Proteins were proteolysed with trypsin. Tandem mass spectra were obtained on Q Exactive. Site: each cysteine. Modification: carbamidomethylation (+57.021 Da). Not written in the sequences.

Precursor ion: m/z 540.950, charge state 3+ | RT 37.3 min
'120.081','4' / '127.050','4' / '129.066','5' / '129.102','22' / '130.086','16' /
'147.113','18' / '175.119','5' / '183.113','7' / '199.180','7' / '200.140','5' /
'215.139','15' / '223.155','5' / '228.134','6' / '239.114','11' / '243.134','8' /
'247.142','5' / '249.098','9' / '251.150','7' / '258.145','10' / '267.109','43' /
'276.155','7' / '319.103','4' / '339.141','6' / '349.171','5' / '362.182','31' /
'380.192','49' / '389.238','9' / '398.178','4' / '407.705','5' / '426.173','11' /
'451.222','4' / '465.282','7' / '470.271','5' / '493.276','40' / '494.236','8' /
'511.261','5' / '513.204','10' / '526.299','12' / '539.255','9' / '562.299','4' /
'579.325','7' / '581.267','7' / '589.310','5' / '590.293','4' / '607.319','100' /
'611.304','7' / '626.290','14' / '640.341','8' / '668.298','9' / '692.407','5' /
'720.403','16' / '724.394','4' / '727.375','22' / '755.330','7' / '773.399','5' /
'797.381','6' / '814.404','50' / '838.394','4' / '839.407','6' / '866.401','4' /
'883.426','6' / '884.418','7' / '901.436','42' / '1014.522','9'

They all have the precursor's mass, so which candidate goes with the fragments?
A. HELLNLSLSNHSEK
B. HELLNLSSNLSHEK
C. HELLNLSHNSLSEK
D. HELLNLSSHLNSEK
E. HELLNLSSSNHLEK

Candidate E.

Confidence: confident, 99%
Identified fragments: 129.10 (y1-H2O), 130.09 (y1-NH3), 147.11 (y1), 200.14 (LN-CO internal), 215.14 (EL-CO internal), 223.16 (HL-CO internal), 228.13 (LN internal), 239.11 (a2), 243.13 (EL internal), 247.14 (b4++), 249.10 (b2-H2O), 251.15 (HL internal), 258.15 (y2-H2O), 267.11 (b2), 276.16 (y2), 339.14 (SNH internal), 362.18 (b3-H2O), 380.19 (b3), 389.24 (y3), 407.71 (y7++), 426.17 (SSNH internal), 451.22 (y8++), 465.28 (a4), 493.28 (b4), 494.24 (NHLE internal), 526.30 (y4), 579.33 (a5), 589.31 (b5-H2O), 590.29 (b5-NH3), 607.32 (b5), 640.34 (y5), 692.41 (a6), 720.40 (b6), 727.38 (y6), 797.38 (y7-NH3), 814.40 (y7), 883.43 (y8-H2O), 884.42 (y8-NH3), 901.44 (y8), 1014.52 (y9)